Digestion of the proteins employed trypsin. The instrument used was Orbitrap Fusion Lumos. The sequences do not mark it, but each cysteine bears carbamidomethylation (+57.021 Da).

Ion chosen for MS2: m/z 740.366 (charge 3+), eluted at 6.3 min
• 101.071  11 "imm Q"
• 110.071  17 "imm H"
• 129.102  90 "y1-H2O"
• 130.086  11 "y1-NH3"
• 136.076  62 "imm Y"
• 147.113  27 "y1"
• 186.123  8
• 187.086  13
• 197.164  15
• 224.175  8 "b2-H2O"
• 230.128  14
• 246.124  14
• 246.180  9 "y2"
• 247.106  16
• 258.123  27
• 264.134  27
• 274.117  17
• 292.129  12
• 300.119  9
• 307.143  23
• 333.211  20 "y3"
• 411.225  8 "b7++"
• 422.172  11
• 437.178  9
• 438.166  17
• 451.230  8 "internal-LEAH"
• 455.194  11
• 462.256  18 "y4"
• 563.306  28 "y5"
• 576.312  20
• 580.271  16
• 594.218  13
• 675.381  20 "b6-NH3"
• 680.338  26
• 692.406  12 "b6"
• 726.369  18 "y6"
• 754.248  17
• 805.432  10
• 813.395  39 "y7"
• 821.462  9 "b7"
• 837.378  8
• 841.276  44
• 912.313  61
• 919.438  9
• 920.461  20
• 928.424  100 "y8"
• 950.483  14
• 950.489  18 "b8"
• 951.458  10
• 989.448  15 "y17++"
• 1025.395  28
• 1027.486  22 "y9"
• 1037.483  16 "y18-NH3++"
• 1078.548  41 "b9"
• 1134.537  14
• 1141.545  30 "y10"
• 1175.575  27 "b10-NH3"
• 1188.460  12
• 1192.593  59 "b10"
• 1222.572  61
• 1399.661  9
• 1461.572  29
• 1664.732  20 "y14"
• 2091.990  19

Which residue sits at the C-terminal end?
The residue is lysine (K).

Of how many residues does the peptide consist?
Peptide length = 19 residues.

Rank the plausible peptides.
KLLEAHEEQNVDSYTESVK
Probability: 0.99